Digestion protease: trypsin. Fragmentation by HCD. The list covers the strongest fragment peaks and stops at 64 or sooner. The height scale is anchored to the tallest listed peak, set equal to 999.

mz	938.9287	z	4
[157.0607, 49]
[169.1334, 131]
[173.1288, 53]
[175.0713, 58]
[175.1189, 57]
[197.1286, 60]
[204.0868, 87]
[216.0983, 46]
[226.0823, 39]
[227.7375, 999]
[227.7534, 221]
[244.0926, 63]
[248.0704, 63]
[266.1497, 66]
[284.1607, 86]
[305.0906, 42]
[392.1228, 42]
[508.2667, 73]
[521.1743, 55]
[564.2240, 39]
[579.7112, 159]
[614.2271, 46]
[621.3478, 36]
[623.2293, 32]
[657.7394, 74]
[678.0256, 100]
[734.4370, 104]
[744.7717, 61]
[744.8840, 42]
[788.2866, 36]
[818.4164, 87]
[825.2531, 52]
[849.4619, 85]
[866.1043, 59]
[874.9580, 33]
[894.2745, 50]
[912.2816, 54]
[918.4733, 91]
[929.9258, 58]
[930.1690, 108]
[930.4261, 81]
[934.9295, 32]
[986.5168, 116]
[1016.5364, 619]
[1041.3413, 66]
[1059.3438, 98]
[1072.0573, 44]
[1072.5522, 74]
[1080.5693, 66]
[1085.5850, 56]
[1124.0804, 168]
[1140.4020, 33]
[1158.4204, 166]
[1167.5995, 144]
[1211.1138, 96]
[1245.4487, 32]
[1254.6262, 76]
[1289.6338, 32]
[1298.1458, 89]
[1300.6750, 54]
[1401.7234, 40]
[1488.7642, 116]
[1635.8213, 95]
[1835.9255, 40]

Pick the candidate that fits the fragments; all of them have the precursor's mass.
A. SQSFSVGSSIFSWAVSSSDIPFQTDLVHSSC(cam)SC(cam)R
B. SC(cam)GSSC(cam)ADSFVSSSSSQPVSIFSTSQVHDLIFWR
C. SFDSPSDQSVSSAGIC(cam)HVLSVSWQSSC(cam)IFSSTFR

Choose B, SC(cam)GSSC(cam)ADSFVSSSSSQPVSIFSTSQVHDLIFWR.

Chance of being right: 0.99
Assignments:
  157.0607 int SS-H2O
  169.1334 int PV-CO
  175.0713 int SS
  175.1189 y(1)
  197.1286 int PV
  216.0983 int SQ
  248.0704 b(2)
  266.1497 int PVS-H2O
  284.1607 int PVS
  305.0906 b(3)
  392.1228 b(4)
  508.2667 y(3)
  621.3478 y(4)
  678.0256 y(17)^3
  734.4370 y(5)
  744.8840 y(12)^2
  818.4164 y(13)^2
  825.2531 b(8)
  849.4619 y(6)
  874.9580 y(14)^2
  894.2745 b(9)-H2O
  912.2816 b(9)
  918.4733 y(15)^2
  986.5168 y(7)
  1016.5364 y(17)^2
  1041.3413 b(10)-H2O
  1059.3438 b(10)
  1072.0573 y(18)-NH3^2
  1072.5522 y(18)-NH3^2+i
  1080.5693 y(18)^2
  1085.5850 y(8)
  1124.0804 y(19)^2
  1140.4020 b(11)-H2O
  1158.4204 b(11)
  1167.5995 y(20)^2
  1211.1138 y(21)^2
  1245.4487 b(12)
  1254.6262 y(22)^2
  1289.6338 y(23)-NH3^2
  1298.1458 y(23)^2
  1300.6750 y(10)
  1401.7234 y(11)
  1488.7642 y(12)
  1635.8213 y(13)
  1835.9255 y(15)